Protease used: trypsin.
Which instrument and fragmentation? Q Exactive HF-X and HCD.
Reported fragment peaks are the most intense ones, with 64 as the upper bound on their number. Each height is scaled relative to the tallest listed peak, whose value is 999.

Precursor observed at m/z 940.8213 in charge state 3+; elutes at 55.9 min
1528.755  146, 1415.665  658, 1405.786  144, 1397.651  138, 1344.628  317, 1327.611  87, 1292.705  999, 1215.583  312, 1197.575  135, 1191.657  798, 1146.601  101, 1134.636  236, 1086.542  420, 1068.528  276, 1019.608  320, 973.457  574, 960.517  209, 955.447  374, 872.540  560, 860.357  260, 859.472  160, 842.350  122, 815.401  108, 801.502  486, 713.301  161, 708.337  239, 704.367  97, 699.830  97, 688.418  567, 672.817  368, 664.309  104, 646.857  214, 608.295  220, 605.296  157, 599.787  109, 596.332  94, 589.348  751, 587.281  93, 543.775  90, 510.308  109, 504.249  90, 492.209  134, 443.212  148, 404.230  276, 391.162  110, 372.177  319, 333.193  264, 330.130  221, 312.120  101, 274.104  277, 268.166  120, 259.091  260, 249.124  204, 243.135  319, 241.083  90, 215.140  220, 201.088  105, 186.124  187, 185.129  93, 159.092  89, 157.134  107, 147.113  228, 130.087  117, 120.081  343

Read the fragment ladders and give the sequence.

Charge 3+ and m/z 940.8213 put the neutral mass of the precursor at 2819.442 Da.

Start at 19.018 (water plus a proton) and follow the y series from the C-terminus:
y1 147.113: +128.095 = K
y2 333.193: +186.080 = W
y3 404.230: +71.037 = A
y4 589.348: +185.118 = K(+57.02)
y5 688.418: +99.070 = V
y6 801.502: +113.084 = L/I
y7 872.540: +71.038 = A
y8 1019.608: +147.068 = F
y9 1134.636: +115.028 = D
y10 1191.657: +57.021 = G
y11 1292.705: +101.048 = T
y12 1405.786: +113.081 = L/I
The whole peptide (MH+) lies 1414.66 above the last y ion, matching an open gap

With a proton (1.007) as the starting point, the b ladder from the N-terminus reads:
b? 391.162: +390.155 = an open gap
b? 713.301: +322.139 = an open gap
b? 973.457: +260.156 = a gap that may be F + L/I (this step gives no order)
b? 1086.542: +113.085 = L/I
b? 1215.583: +129.041 = E
b? 1344.628: +129.045 = E
b? 1415.665: +71.037 = A
b? 1528.755: +113.090 = L/I

The steps fix [390.155][322.139][260.156]LEEALTGDFALVK[+57.0215]AWK, where a mass stands for residues that they leave open. Each L may be isoleucine.

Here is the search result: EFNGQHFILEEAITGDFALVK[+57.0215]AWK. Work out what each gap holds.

The gap of 390.155 is EFN, calculated 390.154.
The gap of 322.139 is GQH, calculated 322.139.
The gap of 260.156 is FI, calculated 260.152.
The whole peptide comes to 2819.428 Da, against 2819.442 measured.

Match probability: 90%
Interpreted peaks: {"y1 +K": 147.113, "y2 +W": 333.193, "y3 +A": 404.230, "y4 +K[+57.0215]": 589.348, "y5 +V": 688.418, "y6 +L": 801.502, "y7 +A": 872.540, "y8 +F": 1019.608, "y8²⁺": 510.308, "y9 +D": 1134.636, "y10 +G": 1191.657, "y10²⁺": 596.332, "y11 +T": 1292.705, "y11²⁺": 646.857, "y12 +I": 1405.786, "b3 +EFN": 391.162, "b6 +GQH": 713.301, "b8 +FI": 973.457, "b9 +L": 1086.542, "b9²⁺": 543.775, "b10 +E": 1215.583, "b10²⁺": 608.295, "b11 +E": 1344.628, "b11²⁺": 672.817, "b12 +A": 1415.665, "b12²⁺": 708.337, "b13 +I": 1528.755, "b14²⁺ +T": 815.401, "y1-NH3": 130.087, "b8-H2O": 955.447, "b9-H2O": 1068.528, "b10-H2O": 1197.575, "b10-NH3²⁺": 599.787, "b11-NH3": 1327.611, "b11-NH3²⁺": 664.309, "b12-H2O": 1397.651, "b12-NH3²⁺": 699.830, "a2": 249.124, "internal-AI-CO": 157.134, "internal-AI": 185.129, "internal-EA": 201.088, "internal-IT": 215.140, "internal-LE": 243.135, "internal-TGD": 274.104, "internal-EEA-H2O": 312.120, "internal-EEA": 330.130, "internal-LEE": 372.177, "internal-LEEA": 443.212, "immonium F": 120.081, "immonium W": 159.092}